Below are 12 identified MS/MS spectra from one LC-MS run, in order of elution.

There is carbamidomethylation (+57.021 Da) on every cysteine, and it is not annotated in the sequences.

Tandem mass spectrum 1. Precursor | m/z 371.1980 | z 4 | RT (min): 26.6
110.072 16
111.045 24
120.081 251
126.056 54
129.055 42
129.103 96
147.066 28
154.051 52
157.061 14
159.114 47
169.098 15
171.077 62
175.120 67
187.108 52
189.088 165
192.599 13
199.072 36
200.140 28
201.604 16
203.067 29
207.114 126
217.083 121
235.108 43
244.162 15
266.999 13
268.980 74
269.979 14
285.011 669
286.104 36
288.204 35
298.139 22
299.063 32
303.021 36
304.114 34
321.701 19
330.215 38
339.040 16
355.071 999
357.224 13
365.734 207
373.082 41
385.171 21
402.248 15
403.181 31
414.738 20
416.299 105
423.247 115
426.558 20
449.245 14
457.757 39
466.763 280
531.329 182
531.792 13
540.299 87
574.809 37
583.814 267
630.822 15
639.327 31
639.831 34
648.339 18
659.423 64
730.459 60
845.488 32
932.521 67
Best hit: VSESFSDAKDKLR
Probability correct: 0.99
Mods: none
Order not shown by the fragments: V1-S2
Assignments:
175.120,y1
288.204,y2
416.299,y3
531.329,y4
659.423,y5
330.215,y5++
730.459,y6
365.734,y6++
845.488,y7
423.247,y7++
932.521,y8
466.763,y8++
540.299,y9++
583.814,y10++
648.339,y11++
187.108,b2
403.181,b4
200.140,y3-NH3++
321.701,y5-NH3++
357.224,y6-NH3++
414.738,y7-NH3++
457.757,y8-H2O++
574.809,y10-H2O++
639.327,y11-H2O++
169.098,b2-H2O
298.139,b3-H2O
385.171,b4-H2O
159.114,a2
189.088,int SE-CO
199.072,int SE-H2O
203.067,int SD
207.114,int SF-CO
217.083,int SE
235.108,int SF
286.104,int SES-H2O
304.114,int SES
120.081,imm. F
639.831,y11-H2O++ isotope

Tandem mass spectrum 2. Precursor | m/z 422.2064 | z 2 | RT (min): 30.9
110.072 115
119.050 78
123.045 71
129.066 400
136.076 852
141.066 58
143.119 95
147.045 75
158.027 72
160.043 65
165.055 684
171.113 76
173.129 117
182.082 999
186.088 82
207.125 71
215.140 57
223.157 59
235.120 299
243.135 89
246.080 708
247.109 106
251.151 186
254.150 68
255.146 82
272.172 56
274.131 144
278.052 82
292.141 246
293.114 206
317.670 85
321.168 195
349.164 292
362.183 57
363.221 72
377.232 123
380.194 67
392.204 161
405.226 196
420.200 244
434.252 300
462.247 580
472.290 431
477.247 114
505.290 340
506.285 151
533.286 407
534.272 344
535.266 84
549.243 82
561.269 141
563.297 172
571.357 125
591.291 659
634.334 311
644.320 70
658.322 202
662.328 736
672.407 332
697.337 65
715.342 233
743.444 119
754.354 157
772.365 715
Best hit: AGGPHLEY
Probability correct: 0.99
Mods: none
Order not shown by the fragments: none
Assignments:
182.082,y1
561.269,y4
658.322,y5
715.342,y6
772.365,y7
129.066,b2
186.088,b3
420.200,b5
533.286,b6
662.328,b7
293.114,y2-H2O
697.337,y6-H2O
754.354,y7-H2O
644.320,b7-H2O
392.204,a5
505.290,a6
634.334,a7
207.125,int PH-CO
215.140,int LE-CO
223.157,int HL-CO
235.120,int PH
243.135,int LE
251.151,int HL
292.141,int GPH
349.164,int GGPH
362.183,int HLE-H2O
380.194,int HLE
405.226,int GPHL
477.247,int PHLE
110.072,imm. H
136.076,imm. Y

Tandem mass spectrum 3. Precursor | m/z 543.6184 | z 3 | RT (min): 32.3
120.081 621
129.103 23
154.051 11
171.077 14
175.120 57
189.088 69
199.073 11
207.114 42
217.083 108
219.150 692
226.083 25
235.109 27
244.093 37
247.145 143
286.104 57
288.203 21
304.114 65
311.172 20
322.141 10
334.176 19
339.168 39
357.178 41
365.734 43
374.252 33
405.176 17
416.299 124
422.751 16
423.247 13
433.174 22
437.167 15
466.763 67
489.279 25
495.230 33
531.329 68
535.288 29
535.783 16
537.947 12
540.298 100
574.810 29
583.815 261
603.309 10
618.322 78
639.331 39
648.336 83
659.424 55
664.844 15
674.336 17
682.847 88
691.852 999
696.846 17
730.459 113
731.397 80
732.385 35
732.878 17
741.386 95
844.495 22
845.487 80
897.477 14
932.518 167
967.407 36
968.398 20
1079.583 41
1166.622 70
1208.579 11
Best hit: FVSESFSDAKDKLR
Probability correct: 0.99
Mods: none
Order not shown by the fragments: none
Assignments:
175.120,y1
288.203,y2
416.299,y3
531.329,y4
659.424,y5
730.459,y6
365.734,y6++
845.487,y7
423.247,y7++
932.518,y8
466.763,y8++
1079.583,y9
540.298,y9++
1166.622,y10
583.815,y10++
648.336,y11++
691.852,y12++
741.386,y13++
247.145,b2
334.176,b3
574.810,y10-H2O++
639.331,y11-H2O++
682.847,y12-H2O++
732.385,y13-H2O++
732.878,y13-NH3++
219.150,a2
189.088,int SE-CO
199.073,int SE-H2O
207.114,int SF-CO
217.083,int SE
235.109,int SF
286.104,int SES-H2O
304.114,int SES
322.141,int SFS
437.167,int SFSD
120.081,imm. F

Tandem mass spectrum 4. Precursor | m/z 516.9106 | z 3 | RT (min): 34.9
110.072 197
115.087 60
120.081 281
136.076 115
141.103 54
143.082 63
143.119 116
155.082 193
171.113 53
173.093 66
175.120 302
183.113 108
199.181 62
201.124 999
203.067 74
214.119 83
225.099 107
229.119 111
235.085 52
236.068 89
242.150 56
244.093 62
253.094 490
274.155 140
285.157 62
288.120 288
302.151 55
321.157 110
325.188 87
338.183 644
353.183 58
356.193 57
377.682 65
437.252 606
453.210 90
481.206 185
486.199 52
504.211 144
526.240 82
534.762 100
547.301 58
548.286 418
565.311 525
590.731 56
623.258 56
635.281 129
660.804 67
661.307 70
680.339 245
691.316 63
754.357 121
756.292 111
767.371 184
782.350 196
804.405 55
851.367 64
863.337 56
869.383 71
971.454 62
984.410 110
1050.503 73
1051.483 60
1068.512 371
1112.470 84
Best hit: DLDHPGFSDQVYR
Probability correct: 0.99
Mods: none
Order not shown by the fragments: D1-L2, D3-H4
Assignments:
175.120,y1
338.183,y2
437.252,y3
565.311,y4
680.339,y5
767.371,y6
971.454,y8
1068.512,y9
534.762,y9++
660.804,y11++
229.119,b2
481.206,b4
635.281,b6
782.350,b7
869.383,b8
984.410,b9
1112.470,b10
321.157,y2-NH3
547.301,y4-H2O
548.286,y4-NH3
1050.503,y9-H2O
1051.483,y9-NH3
851.367,b8-H2O
201.124,a2
453.210,a4
754.357,a7
155.082,int PG
203.067,int SD
225.099,int DH-CO
244.093,int DQ
253.094,int DH
302.151,int PGF
504.211,int PGFSD
110.072,imm. H
120.081,imm. F
136.076,imm. Y
661.307,y11++ isotope

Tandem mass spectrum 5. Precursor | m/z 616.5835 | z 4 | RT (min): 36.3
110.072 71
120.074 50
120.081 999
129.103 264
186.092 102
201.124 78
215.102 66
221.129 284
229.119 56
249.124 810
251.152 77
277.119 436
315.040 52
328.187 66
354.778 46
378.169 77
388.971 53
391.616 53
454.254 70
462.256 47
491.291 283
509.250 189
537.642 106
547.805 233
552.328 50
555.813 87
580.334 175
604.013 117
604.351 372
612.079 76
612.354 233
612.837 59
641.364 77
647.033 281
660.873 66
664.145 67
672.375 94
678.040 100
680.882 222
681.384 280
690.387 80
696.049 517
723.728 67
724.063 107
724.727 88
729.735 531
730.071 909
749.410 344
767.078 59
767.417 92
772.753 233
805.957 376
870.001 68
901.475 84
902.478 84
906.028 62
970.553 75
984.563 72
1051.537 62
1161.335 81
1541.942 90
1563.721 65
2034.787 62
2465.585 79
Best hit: FETFEAKIHHLETRPAQRPR
Probability correct: 0.99
Mods: none
Order not shown by the fragments: T13-R20
Assignments:
491.291,y8++
555.813,y9++
612.354,y10++
680.882,y11++
454.254,y11+++
749.410,y12++
805.957,y13++
537.642,y13+++
870.001,y14++
580.334,y14+++
604.013,y15+++
647.033,y16+++
696.049,y17+++
729.735,y18+++
772.753,y19+++
277.119,b2
378.169,b3
672.375,y11-NH3++
249.124,a2
612.079,prec-H2O++++
251.152,int IH
110.072,imm. H
120.081,imm. F
681.384,y11++ isotope
730.071,y18+++ isotope

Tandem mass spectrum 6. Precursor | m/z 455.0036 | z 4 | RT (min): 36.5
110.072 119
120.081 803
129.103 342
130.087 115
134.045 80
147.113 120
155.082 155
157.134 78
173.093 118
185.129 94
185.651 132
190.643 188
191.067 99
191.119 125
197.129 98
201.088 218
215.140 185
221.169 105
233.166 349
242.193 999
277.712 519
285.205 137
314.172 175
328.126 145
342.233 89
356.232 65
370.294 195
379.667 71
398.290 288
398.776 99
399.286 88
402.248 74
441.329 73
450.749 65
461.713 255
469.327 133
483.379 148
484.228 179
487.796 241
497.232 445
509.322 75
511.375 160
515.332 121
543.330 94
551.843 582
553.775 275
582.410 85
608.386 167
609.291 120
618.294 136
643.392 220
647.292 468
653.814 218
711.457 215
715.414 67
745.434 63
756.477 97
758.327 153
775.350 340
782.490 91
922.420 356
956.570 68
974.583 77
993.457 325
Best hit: RKLIAEIAFQYRHGD
Probability correct: 0.99
Mods: none
Order not shown by the fragments: R1-K2
Assignments:
134.045,y1
191.067,y2
328.126,y3
484.228,y4
647.292,y5
775.350,y6
922.420,y7
461.713,y7++
993.457,y8
497.232,y8++
553.775,y9++
618.294,y10++
653.814,y11++
285.205,b2
398.290,b3
511.375,b4
582.410,b5
711.457,b6
356.232,b6++
745.434,b12++
758.327,y6-NH3
379.667,y6-NH3++
609.291,y10-H2O++
190.643,b3-H2O++
370.294,a3
483.379,a4
450.749,prec-NH3++++
157.134,int IA-CO
173.093,int AE-CO
185.129,int IA
201.088,int AE
314.172,int IAE
110.072,imm. H
120.081,imm. F

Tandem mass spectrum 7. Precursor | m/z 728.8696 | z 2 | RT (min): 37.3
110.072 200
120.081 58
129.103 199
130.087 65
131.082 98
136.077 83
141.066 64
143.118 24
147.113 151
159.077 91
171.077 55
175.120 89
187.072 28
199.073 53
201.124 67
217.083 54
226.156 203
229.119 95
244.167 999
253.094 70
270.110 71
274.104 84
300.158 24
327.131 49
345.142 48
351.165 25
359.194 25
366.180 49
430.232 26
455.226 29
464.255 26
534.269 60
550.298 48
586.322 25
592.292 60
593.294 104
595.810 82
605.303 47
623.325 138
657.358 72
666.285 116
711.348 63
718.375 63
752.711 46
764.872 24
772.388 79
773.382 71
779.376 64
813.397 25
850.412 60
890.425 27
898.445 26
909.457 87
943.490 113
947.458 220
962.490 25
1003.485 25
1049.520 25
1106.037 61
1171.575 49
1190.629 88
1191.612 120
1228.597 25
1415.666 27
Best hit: (ac)-SHPALHDALNDPK
Probability correct: 0.99
Mods: acetylation on the N-terminus
Order not shown by the fragments: S1-H2, P3-L5, L9-N10
Assignments:
147.113,y1
244.167,y2
359.194,y3
586.322,y5
657.358,y6
772.388,y7
909.457,y8
455.226,y8++
1190.629,y11
595.810,y11++
129.103,y1-H2O
130.087,y1-NH3
226.156,y2-H2O
300.158,int DAL
327.131,int NDP
366.180,int LHD
534.269,int PALHD
605.303,int PALHDA
110.072,imm. H

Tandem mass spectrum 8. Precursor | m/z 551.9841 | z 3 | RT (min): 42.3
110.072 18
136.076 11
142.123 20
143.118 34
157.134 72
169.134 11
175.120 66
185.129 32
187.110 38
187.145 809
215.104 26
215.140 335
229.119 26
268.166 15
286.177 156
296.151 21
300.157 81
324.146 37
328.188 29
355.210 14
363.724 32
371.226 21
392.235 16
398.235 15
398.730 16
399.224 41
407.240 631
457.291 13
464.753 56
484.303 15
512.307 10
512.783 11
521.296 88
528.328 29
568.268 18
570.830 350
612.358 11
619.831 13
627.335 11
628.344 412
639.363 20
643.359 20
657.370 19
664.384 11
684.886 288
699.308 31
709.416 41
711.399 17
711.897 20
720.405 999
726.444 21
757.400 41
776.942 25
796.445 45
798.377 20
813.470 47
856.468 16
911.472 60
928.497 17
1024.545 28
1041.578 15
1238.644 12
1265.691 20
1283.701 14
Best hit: TLAIDVLDSPQAVRR
Probability correct: 0.99
Mods: none
Order not shown by the fragments: P10-R14
Assignments:
175.120,y1
363.724,y6++
813.470,y7
407.240,y7++
464.753,y8++
1041.578,y9
521.296,y9++
570.830,y10++
628.344,y11++
684.886,y12++
720.405,y13++
776.942,y14++
215.140,b2
286.177,b3
726.444,b7
928.497,b9
484.303,y4-NH3
612.358,y5-NH3
709.416,y6-NH3
355.210,y6-NH3++
796.445,y7-NH3
398.235,y7-H2O++
398.730,y7-NH3++
911.472,y8-NH3
512.783,y9-NH3++
1238.644,y11-NH3
619.831,y11-NH3++
711.399,y13-H2O++
711.897,y13-NH3++
268.166,b3-H2O
187.145,a2
157.134,int LA-CO
185.129,int LA
187.110,int DV-CO
215.104,int DV
229.119,int ID
300.157,int AID
328.188,int IDV
399.224,int AIDV

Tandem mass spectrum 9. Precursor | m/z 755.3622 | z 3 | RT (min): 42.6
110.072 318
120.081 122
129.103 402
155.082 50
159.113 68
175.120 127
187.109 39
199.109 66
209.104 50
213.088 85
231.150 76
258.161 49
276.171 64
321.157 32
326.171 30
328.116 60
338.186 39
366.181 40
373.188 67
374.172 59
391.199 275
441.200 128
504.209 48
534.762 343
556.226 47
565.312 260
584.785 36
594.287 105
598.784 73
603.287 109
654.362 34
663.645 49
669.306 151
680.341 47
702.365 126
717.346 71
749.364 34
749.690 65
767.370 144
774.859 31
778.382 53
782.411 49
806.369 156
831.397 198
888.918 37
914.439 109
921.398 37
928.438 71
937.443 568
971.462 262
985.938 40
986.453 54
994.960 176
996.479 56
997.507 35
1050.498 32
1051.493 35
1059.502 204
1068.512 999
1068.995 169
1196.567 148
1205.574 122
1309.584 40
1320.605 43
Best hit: KFDPDLDLDHPGFSDQVYR
Probability correct: 0.99
Mods: none
Order not shown by the fragments: K1-F2, Q16-V17
Assignments:
175.120,y1
338.186,y2
565.312,y4
680.341,y5
767.370,y6
914.439,y7
971.462,y8
1068.512,y9
534.762,y9++
1205.574,y10
1320.605,y11
717.346,y12++
774.859,y13++
888.918,y15++
937.443,y16++
994.960,y17++
663.645,y17+++
276.171,b2
391.199,b3
603.287,b5
831.397,b7
1059.502,b9
1196.567,b10
598.784,b10++
749.364,b13++
321.157,y2-NH3
1050.498,y9-H2O
1051.493,y9-NH3
594.287,y10-H2O++
928.438,y16-H2O++
986.453,y17-NH3++
258.161,b2-H2O
373.188,b3-H2O
374.172,b3-NH3
749.690,prec-NH3+++
155.082,int PG
213.088,int DP
326.171,int PDL
328.116,int DPD
366.181,int LDH
441.200,int DPDL
504.209,int PGFSD
110.072,imm. H
120.081,imm. F

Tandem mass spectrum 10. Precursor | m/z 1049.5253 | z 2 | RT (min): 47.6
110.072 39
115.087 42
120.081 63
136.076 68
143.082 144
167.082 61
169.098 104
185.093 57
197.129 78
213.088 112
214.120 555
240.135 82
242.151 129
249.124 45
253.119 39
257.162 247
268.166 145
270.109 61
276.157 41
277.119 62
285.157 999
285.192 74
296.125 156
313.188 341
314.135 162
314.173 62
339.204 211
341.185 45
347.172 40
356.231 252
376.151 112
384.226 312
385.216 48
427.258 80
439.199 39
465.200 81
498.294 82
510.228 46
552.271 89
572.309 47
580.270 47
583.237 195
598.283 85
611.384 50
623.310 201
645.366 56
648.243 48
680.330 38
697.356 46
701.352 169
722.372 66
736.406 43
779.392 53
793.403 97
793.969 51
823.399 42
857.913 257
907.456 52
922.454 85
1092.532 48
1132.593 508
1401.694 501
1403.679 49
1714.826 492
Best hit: AAAAVPSEPGDPLEAVAFEEK
Probability correct: 0.99
Mods: none
Order not shown by the fragments: P6-E8, P9-D11, P12-L13, E14-A15, F18-E19, E20-K21
Assignments:
276.157,y2
552.271,y4
623.310,y5
722.372,y6
922.454,y8
1132.593,y10
1401.694,y13
701.352,y13++
1714.826,y16
857.913,y16++
907.456,y17++
143.082,b2
214.120,b3
285.157,b4
384.226,b5
697.356,b8
115.087,a2
257.162,a4
356.231,a5
167.082,int PS-H2O
185.093,int PS
197.129,int VP
213.088,int DP
242.151,int AAV
249.124,int FE-CO
268.166,int AVP
270.109,int PGD
277.119,int FE
296.125,int PSE-H2O
313.188,int AAAV
314.135,int PSE
314.173,int LEA
339.204,int AAVP
583.237,int PSEPGD
120.081,imm. F

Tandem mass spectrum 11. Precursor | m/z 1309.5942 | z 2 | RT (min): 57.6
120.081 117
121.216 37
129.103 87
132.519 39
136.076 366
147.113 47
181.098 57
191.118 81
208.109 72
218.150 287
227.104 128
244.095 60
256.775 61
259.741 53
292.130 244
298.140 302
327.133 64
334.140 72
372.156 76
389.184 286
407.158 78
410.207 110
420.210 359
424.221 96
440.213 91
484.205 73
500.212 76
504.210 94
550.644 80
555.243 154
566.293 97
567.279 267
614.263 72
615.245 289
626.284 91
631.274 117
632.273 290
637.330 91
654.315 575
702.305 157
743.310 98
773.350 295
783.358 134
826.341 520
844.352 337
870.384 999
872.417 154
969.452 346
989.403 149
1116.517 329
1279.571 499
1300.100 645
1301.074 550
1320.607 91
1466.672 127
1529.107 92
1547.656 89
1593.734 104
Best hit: QPYQDQTYQSVYFVSESFSDAK as its M+1 isotope
Probability correct: 0.85
Close rivals: anything else (prob. 0.15)
Mods: none
Order not shown by the fragments: Q1-Y3, Q4-D5, Q6-Y8, Q9-V11, S19-D20
Assignments:
147.113,y1
218.150,y2
420.210,y4
567.279,y5
654.315,y6
783.358,y7
870.384,y8
969.452,y9
1116.517,y10
1279.571,y11
1593.734,y14
389.184,b3
632.273,b5
129.103,y1-H2O
208.109,b2-H2O
372.156,b3-NH3
500.212,b4-NH3
614.263,b5-H2O
615.245,b5-NH3
743.310,b6-NH3
844.352,b7-NH3
1320.607,b11-H2O
1300.100,prec-H2O++
244.095,int QD
292.130,int YQ
407.158,int YQD
410.207,int VYF
504.210,int PYQD
120.081,imm. F
136.076,imm. Y

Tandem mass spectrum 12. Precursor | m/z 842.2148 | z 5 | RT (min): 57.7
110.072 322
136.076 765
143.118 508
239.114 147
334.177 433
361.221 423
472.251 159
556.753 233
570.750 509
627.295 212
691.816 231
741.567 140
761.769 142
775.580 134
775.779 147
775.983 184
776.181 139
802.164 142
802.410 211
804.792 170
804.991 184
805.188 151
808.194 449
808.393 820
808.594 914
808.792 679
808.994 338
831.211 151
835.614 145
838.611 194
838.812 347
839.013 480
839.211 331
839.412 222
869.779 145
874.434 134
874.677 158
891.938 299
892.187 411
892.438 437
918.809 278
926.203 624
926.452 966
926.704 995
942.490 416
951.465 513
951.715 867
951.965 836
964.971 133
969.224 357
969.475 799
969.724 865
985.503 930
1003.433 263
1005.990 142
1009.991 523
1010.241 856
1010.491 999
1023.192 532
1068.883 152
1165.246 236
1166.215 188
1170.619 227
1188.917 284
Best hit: LYATHACGEHLEAFALLERFSGYREDNIPQLEDVSR
Probability correct: 0.90
Mods: only the fixed ones
Order not shown by the fragments: L1-E9, A15-L16, L17-D26, N27-I28, P29-D33, V34-R36
Assignments:
361.221,y3
472.251,y8++
1170.619,y10
808.393,y20+++
869.779,y22+++
918.809,y23+++
942.490,y24+++
985.503,y25+++
1023.192,y26+++
1068.883,y27+++
1003.433,b9
570.750,b10++
627.295,b11++
691.816,b12++
926.452,y8-NH3
838.611,prec-H2O^5
838.812,prec-NH3^5
110.072,imm. H
136.076,imm. Y
839.013,prec-NH3^5 isotope
839.211,prec-NH3^5 2nd isotope
839.412,prec-NH3^5 3rd isotope

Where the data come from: The material is from Homo sapiens. The spectra were recorded with HCD fragmentation.